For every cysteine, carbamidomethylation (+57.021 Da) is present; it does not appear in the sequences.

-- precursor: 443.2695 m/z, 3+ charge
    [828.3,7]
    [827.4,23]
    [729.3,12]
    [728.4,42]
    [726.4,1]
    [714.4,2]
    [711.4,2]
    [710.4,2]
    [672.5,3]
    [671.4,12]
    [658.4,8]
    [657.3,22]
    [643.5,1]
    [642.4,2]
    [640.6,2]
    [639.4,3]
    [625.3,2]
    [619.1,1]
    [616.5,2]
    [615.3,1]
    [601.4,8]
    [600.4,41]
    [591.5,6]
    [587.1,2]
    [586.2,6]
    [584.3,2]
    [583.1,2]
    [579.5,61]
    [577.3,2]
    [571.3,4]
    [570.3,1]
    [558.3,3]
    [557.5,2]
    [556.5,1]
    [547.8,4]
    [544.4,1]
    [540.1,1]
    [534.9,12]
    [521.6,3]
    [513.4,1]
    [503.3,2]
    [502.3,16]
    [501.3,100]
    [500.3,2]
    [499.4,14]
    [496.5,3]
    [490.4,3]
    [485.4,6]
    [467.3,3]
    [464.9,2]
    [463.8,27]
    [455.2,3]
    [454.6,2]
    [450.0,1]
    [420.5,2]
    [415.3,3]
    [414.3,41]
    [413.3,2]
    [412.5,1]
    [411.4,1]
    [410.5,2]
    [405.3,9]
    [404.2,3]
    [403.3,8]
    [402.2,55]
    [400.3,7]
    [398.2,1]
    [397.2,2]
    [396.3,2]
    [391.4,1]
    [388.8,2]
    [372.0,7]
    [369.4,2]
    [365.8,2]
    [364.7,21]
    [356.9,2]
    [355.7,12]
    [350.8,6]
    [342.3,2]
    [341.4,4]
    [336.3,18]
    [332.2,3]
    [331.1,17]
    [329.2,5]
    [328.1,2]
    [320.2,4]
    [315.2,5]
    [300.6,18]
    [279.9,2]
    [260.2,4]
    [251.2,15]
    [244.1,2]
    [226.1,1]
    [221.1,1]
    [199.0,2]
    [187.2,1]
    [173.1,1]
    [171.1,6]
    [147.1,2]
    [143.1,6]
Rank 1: GIDKATAAVVAAIK
Reliability: near certain, 99%
Not ruled out: none
Formula: C59H106N16O18
Intensity explained: 81%
Cleavages seen: 10 of 13
Measured neutral mass: 1326.787 Da
Peak assignments: 147.1 [y1]; 260.2 [y2]; 331.1 [y3]; 402.2 [y4]; 501.3 [y5]; 251.2 [y5(2+)]; 600.4 [y6]; 300.6 [y6(2+)]; 671.4 [y7]; 336.3 [y7(2+)]; 579.5 [y12(2+)]; 171.1 [b2]; 485.4 [b5]; 586.2 [b6]; 657.3 [b7]; 329.2 [b7(2+)]; 728.4 [b8]; 364.7 [b8(2+)]; 827.4 [b9]; 414.3 [b9(2+)]; 463.8 [b10(2+)]; 499.4 [b11(2+)]; 534.9 [b12(2+)]; 591.5 [b13(2+)]; 355.7 [b8-18(2+)]; 405.3 [b9-18(2+)]; 143.1 [a2]; 403.3 [y4 isotope]; 502.3 [y5 isotope]; 587.1 [b6 isotope]; 601.4 [y6 isotope]; 658.4 [b7 isotope]; 672.5 [y7 isotope]; 729.3 [b8 isotope]; 828.3 [b9 isotope]

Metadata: Proteolytic enzyme: trypsin. Recorded on LTQ Orbitrap XL ETD. Fragment m/z values are accurate only to about 0.5.